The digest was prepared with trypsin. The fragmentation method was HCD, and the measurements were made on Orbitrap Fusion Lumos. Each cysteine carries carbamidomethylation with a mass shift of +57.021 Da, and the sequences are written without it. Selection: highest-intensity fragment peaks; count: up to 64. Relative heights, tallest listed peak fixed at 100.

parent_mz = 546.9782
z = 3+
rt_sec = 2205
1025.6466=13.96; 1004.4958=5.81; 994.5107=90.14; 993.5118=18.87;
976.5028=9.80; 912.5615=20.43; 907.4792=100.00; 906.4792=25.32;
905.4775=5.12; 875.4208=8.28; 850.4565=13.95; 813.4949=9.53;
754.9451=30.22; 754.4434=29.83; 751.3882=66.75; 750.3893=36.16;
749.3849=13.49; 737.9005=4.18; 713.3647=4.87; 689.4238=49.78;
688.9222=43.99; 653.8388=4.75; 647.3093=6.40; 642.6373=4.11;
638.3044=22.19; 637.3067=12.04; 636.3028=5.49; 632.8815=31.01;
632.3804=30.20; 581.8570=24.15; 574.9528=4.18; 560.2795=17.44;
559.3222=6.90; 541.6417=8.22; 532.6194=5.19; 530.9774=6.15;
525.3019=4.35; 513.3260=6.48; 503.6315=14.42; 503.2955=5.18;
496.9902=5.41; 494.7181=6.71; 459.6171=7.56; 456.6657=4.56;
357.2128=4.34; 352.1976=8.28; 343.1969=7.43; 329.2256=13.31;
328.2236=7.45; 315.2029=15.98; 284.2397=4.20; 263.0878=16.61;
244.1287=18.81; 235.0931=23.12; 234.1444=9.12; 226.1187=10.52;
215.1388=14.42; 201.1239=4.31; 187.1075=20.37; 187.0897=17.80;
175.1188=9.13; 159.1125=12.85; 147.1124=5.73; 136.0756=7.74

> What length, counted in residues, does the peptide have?
The peptide is 15 residues long.

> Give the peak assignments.
y13++ isotope = 689.4238; y13++ = 688.9222; y12++ isotope = 632.8815; y14++ isotope = 754.9451; y12++ = 632.3804; y14++ = 754.4434; y11++ = 581.8570; a2+ = 235.0931; y9+ = 912.5615; b2+ = 263.0878; y10+ = 1025.6466; y8+ = 813.4949; y2+ = 234.1444; internal LTH = 352.1976; y13+++ = 459.6171; y10++ = 513.3260; y1+ = 147.1124; y14+++ = 503.2955; b14-H2O++ = 737.9005

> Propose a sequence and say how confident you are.
MMLTHLVVRPGLGSK
Reliability: 0.99